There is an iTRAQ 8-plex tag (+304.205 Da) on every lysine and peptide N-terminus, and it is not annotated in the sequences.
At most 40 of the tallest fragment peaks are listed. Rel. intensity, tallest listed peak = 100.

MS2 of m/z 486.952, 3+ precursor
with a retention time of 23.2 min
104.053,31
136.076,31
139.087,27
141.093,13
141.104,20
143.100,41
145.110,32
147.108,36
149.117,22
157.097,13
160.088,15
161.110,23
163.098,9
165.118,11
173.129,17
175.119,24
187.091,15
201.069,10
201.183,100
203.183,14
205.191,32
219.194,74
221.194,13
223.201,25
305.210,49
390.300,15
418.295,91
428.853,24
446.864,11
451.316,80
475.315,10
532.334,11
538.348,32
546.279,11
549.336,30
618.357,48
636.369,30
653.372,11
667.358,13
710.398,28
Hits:
* IMSLGDSK (99%)
Modifications: only the fixed ones
Formula: C49[13C]14H111N15[15N]2O19S
Theoretical neutral mass: 1457.8373 Da
Intensity explained: 39%
Cleavages seen: 7 of 7
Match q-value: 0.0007
Organism: Acanthochromis polyacanthus
Observed mass: 1457.834 Da
Stretches of unproven order: none
Marked peaks:
104.053,31 (Imm-M)
136.076,31 (unassigned)
139.087,27 (unassigned)
141.093,13 (unassigned)
141.104,20 (unassigned)
143.100,41 (unassigned)
145.110,32 (unassigned)
147.108,36 (unassigned)
149.117,22 (unassigned)
157.097,13 (unassigned)
160.088,15 (unassigned)
161.110,23 (unassigned)
163.098,9 (unassigned)
165.118,11 (unassigned)
173.129,17 (unassigned)
175.119,24 (unassigned)
187.091,15 (unassigned)
201.069,10 (unassigned)
201.183,100 (unassigned)
203.183,14 (unassigned)
205.191,32 (unassigned)
219.194,74 (unassigned)
221.194,13 (unassigned)
223.201,25 (unassigned)
305.210,49 (cleaved tag)
390.300,15 (a1)
418.295,91 (b1)
428.853,24 (unassigned)
446.864,11 (unassigned)
451.316,80 (y1)
475.315,10 (unassigned)
532.334,11 (unassigned)
538.348,32 (y2)
546.279,11 (unassigned)
549.336,30 (b2)
618.357,48 (b3-H2O)
636.369,30 (b3)
653.372,11 (y3)
667.358,13 (unassigned)
710.398,28 (y4)

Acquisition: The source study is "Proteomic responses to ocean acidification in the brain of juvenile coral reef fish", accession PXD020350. Sample organism: Acanthochromis polyacanthus. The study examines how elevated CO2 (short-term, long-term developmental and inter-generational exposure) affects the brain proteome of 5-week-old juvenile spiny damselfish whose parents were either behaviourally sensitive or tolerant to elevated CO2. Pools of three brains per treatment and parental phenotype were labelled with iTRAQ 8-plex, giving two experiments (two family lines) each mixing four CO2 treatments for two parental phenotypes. Sample details: material: whole brain; time: juvenile, 5 weeks old; extract: protein, tryptic peptides, SCX fractionated; mixed channels: control and elevated CO2 (short-term, long-term, inter-generational) for sensitive and tolerant parental phenotypes. Enzymatic digestion was performed using trypsin. Instrument for these spectra: Q Exactive HF.